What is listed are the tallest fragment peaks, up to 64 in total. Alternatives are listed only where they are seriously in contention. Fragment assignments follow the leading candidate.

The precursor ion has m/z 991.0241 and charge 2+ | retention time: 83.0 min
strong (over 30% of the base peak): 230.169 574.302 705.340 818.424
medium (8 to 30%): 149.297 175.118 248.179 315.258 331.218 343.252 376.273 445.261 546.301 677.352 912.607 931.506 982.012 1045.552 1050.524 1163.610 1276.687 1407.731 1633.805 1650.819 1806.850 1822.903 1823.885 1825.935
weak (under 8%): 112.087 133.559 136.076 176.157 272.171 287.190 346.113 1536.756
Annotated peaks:
imm(R-NH3): 112.087
y1: 175.118
cleaved tag: 230.169
b1: 331.218
b2: 445.261
a3: 546.301
b3: 574.302
b4: 705.340
b5: 818.424
b6: 931.506
prec-H2O²⁺: 982.012
b7: 1045.552
y9: 1050.524
y10: 1163.610
y11: 1276.687
y12: 1407.731
y13: 1536.756
y14-NH3: 1633.805
y14: 1650.819
Best hit: (tmt)-TNEMLLNFNNLSSVR
Certainty: 99%
Modifications: a TMT 6/10/11-plex tag on the N-terminus; Chemical formula: C82[13C]4H142N23[15N]O27S; Theoretical neutral mass: 1980.0302 Da; Mass error: +1.8 ppm; Cleavages seen: 8 of 14; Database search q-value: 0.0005; Source protein: KxDL motif-containing protein 1 (Kxd1, Q80XH1); Residues: 41-55; Species: Mus musculus

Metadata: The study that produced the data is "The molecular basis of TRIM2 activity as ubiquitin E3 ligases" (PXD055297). The study's record names Homo sapiens and Mus musculus. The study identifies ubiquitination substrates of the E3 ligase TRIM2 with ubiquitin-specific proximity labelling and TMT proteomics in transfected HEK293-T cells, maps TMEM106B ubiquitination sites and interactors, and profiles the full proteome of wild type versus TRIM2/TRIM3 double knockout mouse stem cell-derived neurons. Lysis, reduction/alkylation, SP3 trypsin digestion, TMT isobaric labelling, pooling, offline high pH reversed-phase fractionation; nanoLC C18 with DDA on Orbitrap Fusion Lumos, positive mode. Sample details: method: TMT isobaric labelling, high pH reversed-phase fractionation, nanoLC-MS/MS DDA; fraction: fraction 3. Proteolysis was carried out with trypsin. Fragmentation type: HCD.